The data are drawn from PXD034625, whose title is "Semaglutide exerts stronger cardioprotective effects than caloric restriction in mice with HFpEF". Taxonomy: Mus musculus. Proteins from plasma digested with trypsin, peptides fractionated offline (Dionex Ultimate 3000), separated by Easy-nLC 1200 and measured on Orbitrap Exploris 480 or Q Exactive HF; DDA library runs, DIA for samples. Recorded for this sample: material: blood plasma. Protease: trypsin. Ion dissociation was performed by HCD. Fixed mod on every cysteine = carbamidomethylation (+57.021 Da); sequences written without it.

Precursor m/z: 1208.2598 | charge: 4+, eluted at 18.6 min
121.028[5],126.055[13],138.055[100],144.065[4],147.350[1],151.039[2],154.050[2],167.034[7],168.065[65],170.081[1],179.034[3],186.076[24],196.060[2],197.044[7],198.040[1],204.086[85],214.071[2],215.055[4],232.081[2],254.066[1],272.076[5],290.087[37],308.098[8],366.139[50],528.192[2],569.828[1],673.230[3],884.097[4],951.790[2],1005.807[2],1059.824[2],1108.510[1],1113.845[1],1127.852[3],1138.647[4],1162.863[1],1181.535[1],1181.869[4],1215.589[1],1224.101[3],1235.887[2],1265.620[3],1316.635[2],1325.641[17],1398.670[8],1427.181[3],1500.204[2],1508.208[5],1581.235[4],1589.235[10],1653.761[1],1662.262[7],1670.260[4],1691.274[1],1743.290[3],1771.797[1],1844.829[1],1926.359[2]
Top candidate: no reliable match
Observed mass: 4829.010 Da